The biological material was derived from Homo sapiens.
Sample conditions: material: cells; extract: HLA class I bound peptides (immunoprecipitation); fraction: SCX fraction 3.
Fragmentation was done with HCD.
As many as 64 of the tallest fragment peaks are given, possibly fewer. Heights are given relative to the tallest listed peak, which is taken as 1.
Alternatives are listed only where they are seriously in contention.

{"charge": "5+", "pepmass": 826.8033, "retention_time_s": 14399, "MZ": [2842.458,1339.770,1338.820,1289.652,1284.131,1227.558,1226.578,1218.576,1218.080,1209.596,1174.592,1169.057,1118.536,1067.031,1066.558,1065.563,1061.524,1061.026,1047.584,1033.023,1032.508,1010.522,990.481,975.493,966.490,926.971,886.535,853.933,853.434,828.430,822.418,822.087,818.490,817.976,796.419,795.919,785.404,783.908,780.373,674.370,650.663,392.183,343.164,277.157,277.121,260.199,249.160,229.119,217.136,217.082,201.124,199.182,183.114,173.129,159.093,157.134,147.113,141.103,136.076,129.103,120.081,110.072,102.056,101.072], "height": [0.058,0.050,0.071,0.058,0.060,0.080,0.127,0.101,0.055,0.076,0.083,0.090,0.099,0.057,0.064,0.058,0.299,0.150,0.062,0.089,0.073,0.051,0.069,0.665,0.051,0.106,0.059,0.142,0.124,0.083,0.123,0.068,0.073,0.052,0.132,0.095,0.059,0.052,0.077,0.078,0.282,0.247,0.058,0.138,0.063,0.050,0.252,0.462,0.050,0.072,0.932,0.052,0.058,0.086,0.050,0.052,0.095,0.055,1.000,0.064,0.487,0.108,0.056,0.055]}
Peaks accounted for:
101.072: immonium Q
102.056: immonium E
110.072: immonium H
120.081: immonium F
129.103: y1-H2O
136.076: immonium Y
147.113: y1
201.124: a2
217.082: internal-DT
229.119: b2
249.160: internal-LY-CO
277.121: internal-FE
277.157: internal-LY
392.183: b3
650.663: y16+++
674.370: y11++
795.919: y13++
796.419: y13++ isotope
853.434: y14++
853.933: y14++ isotope
926.971: y15++
966.490: y16-H2O++
975.493: y16++
1032.508: y17++
1061.026: y18++
1061.524: y18++ isotope
1118.536: y19++
1169.057: y20++
1226.578: y21++
1289.652: b12
Rank 1: DLYLASVFHATAFELDTDGNPFDQDIYGREELRSPK (prob. 90%)
Modified residues: none
Chemical formula: C185H273N47O61
Theoretical neutral mass: 4128.9705 Da
Precursor mass error: +2.3 ppm
Intensity explained: 75%
Bonds covered: 14 of 35
Protein match: Serpin H1 (SERPINH1, P50454)
Residues: 345-380
Protein's organism: Homo sapiens
Precursor neutral mass: 4128.980 Da
Residues whose order the peaks leave open: D1-L2, L4-A12, F13-L15, Q24-D25, I26-P35